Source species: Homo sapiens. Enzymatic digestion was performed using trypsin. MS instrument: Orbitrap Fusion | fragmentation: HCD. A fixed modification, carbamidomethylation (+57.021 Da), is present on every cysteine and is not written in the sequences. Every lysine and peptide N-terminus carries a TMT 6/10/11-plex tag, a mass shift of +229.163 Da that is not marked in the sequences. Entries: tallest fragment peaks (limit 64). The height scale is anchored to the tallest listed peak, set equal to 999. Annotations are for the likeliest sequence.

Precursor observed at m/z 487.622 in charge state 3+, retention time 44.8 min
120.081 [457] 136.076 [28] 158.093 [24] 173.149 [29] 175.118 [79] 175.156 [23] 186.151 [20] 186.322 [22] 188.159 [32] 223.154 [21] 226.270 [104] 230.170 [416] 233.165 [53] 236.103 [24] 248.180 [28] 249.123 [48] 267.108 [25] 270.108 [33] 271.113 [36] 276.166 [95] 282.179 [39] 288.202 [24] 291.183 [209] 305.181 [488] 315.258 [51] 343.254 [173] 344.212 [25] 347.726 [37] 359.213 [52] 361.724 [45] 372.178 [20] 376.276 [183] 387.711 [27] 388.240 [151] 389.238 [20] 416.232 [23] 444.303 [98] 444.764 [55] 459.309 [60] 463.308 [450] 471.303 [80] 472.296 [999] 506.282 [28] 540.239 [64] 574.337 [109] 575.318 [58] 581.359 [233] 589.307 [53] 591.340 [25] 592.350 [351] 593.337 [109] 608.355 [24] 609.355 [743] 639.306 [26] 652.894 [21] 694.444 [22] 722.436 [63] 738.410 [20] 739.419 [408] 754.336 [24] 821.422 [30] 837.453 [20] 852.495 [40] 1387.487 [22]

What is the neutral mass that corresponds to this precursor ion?
1459.844 Da, from (m/z − 1.00728) × 3.

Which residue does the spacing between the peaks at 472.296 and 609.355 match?
The step is 137.059; histidine (H) has residue mass 137.059 and matches it.

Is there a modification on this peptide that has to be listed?
The answer is no.

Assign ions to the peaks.
376.276 = y1; 463.308 = y2; 592.350 = y3; 739.419 = y4; 852.495 = y5; 343.254 = b1; 472.296 = b2; 609.355 = b3; 305.181 = b3(2+); 722.436 = b4; 361.724 = b4(2+); 223.154 = y2-H2O(2+); 574.337 = y3-H2O; 575.318 = y3-NH3; 591.340 = b3-H2O; 315.258 = a1; 444.303 = a2; 581.359 = a3; 694.444 = a4; 267.108 = internal-EH; 120.081 = immonium F; 230.170 = intact tag

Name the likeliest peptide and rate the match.
LEHLFESK
Est. probability: 99%

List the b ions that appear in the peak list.
b1, b2, b3 and b4.

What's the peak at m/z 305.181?
It is b3(2+) at m/z 305.181: the first 3 residues (LEH), charge 2+.

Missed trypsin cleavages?
None.